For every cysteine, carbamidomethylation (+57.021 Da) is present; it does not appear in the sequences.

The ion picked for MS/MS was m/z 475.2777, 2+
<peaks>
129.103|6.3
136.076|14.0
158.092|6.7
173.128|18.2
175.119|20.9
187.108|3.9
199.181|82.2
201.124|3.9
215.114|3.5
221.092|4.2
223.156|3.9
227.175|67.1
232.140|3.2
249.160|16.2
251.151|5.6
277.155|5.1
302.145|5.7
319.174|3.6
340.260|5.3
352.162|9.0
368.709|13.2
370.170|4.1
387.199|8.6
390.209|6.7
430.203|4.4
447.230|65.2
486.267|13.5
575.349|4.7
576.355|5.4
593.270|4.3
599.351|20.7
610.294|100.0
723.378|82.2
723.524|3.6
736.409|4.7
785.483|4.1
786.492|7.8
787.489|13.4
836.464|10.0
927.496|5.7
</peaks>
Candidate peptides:
  LLLYH[+15.9949]FK, low, 55%
Precursor neutral mass: 948.541 Da
Annotation: 129.103: y1-H2O; 136.076: Y immonium; 199.181: a2; 227.175: b2; 277.155: y2-NH3; 340.260: b3; 430.203: y3-NH3; 447.230: y3; 593.270: y4-NH3; 610.294: y4; 723.378: y5; 836.464: y6

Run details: Organism(s): Homo sapiens. Experimental condition: material: cord blood serum; clinical group: HLA-conferred type 1 diabetes risk; time: birth. Proteolysis was carried out with trypsin. Instrument = Q Exactive HF; fragmentation = HCD.